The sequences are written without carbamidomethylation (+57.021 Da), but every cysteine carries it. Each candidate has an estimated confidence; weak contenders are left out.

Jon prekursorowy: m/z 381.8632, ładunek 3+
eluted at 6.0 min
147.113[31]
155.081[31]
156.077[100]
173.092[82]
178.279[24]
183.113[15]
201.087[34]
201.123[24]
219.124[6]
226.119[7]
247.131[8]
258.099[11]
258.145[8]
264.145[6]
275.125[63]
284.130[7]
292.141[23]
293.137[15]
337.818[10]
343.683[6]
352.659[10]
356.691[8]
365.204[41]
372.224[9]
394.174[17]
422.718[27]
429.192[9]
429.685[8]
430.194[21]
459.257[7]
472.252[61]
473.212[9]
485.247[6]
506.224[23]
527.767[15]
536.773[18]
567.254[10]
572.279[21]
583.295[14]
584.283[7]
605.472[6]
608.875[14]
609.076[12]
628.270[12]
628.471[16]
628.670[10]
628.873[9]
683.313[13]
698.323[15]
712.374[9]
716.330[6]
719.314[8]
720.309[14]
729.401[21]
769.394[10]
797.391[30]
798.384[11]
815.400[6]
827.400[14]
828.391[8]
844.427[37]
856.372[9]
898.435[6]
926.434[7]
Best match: AEVDNRSPQK (confidence 0.99)
Modifications: none | Formula: C46H78N16O18 | Theoretical neutral mass: 1142.5680 Da | Matched intensity: 38% | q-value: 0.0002 | Neutral mass: 1142.568 Da
Identified fragments: y1+ at 147.113, a2+ at 173.092, b2+ at 201.087, y2-NH3+ at 258.145, y6-NH3++ at 356.691, y6++ at 365.204, y3+ at 372.224, y7++ at 422.718, y4+ at 459.257, y8++ at 472.252, internal DNRS at 473.212, internal VDNR at 485.247, y9-H2O++ at 527.767, y9++ at 536.773, y6-NH3+ at 712.374, y6+ at 729.401, y7-NH3+ at 827.400, y7+ at 844.427

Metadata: The study covers Homo sapiens and Mus musculus. Experimental condition: genotype: JMJD5 catalytically dead mutant. Protease for the digest: trypsin. Which instrument and fragmentation? Orbitrap Fusion Lumos and HCD.